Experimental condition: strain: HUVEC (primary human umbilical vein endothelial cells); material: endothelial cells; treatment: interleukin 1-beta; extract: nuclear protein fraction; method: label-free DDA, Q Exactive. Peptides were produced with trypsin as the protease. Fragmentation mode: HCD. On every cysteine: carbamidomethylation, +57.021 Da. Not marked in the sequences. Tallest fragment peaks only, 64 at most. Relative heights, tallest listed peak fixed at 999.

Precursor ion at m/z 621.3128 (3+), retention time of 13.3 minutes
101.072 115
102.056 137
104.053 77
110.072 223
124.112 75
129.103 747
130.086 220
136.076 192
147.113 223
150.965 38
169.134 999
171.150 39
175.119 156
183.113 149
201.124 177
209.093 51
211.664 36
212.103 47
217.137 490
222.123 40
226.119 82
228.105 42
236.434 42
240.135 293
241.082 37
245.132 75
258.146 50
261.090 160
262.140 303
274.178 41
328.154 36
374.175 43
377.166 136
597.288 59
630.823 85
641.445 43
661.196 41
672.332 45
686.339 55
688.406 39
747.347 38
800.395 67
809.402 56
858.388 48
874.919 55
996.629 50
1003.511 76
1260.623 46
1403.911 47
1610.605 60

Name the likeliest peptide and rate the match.
- LMEVEKEKQELQDDK	0.99

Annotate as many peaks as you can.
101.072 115 imm. Q
102.056 137 imm. E
104.053 77 imm. M
110.072 223 none
124.112 75 none
129.103 747 y1-H2O+
130.086 220 y1-NH3+
136.076 192 none
147.113 223 y1+
150.965 38 none
169.134 999 none
171.150 39 none
175.119 156 none
183.113 149 none
201.124 177 none
209.093 51 none
211.664 36 none
212.103 47 none
217.137 490 a2+
222.123 40 none
226.119 82 none
228.105 42 none
236.434 42 none
240.135 293 none
241.082 37 none
245.132 75 b2+
258.146 50 none
261.090 160 none
262.140 303 y2+
274.178 41 none
328.154 36 none
374.175 43 b3+
377.166 136 y3+
597.288 59 none
630.823 85 y10++
641.445 43 none
661.196 41 none
672.332 45 none
686.339 55 y11-H2O++
688.406 39 none
747.347 38 y6+
800.395 67 y13-H2O++
809.402 56 y13++
858.388 48 y7-NH3+
874.919 55 y14++
996.629 50 none
1003.511 76 y8+
1260.623 46 none
1403.911 47 none
1610.605 60 none

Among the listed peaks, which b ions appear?
b2 and b3.

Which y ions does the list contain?
y1, y2, y3, y6, y8, y10, y13 and y14.